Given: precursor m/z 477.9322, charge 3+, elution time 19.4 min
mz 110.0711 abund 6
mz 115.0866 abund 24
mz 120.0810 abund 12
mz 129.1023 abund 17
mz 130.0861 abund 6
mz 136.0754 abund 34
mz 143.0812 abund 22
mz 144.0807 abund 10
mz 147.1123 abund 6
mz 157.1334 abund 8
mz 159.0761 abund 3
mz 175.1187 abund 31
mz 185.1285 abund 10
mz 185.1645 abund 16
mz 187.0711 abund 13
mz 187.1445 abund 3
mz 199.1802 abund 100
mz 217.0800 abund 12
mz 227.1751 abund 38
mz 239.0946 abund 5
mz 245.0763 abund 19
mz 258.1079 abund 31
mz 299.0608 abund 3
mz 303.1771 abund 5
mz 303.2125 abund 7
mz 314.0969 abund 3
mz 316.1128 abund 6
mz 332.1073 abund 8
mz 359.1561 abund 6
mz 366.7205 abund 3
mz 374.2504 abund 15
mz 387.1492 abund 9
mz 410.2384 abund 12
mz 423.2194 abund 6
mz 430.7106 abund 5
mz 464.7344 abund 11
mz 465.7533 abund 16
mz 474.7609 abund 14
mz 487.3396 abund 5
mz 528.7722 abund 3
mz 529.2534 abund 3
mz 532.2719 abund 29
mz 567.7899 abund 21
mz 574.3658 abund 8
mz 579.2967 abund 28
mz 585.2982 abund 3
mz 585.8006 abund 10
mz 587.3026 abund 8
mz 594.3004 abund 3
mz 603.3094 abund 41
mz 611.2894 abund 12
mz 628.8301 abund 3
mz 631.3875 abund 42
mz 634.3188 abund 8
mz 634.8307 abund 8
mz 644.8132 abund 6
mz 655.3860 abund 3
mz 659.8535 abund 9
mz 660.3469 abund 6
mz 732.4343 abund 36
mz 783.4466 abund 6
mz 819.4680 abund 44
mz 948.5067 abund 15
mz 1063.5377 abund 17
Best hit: ILAADESTGSIAKR [99%]
Mods: none
Calculated monoisotopic mass: 1430.7729 Da
Mass error: +1.3 ppm
Share of listed intensity explained: 72%
Taxon: Homo sapiens
Precursor neutral mass: 1430.775 Da
Residues the ladder does not order: none
Peak assignments:
115.0866 → internal-AA-CO
143.0812 → internal-AA
157.1334 → internal-LA-CO
159.0761 → internal-TG
175.1187 → y1+
185.1285 → internal-LA
187.0711 → internal-AD
199.1802 → a2+
217.0800 → internal-ES
227.1751 → b2+
245.0763 → internal-DE
258.1079 → internal-AAD
303.2125 → y2+
314.0969 → internal-DES-H2O
316.1128 → internal-ADE
332.1073 → internal-DES
366.7205 → y7++
374.2504 → y3+
387.1492 → internal-AADE
410.2384 → y8++
465.7533 → y9-H2O++
474.7609 → y9++
487.3396 → y4+
532.2719 → y10++
567.7899 → y11++
574.3658 → y5+
594.3004 → y12-H2O++
603.3094 → y12++
631.3875 → y6+
659.8535 → y13++
732.4343 → y7+
819.4680 → y8+
948.5067 → y9+
1063.5377 → y10+

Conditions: Source species: Homo sapiens. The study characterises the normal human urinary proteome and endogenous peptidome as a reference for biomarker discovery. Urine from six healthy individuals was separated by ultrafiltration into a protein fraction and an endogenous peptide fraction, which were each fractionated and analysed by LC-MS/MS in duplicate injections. Conditions of this sample: material: urine; clinical group: healthy; extract: protein fraction (ultrafiltration retentate, digested); fraction: fraction 6; method: LC-MS/MS, Q Exactive. The technique used to fragment the peptides was HCD.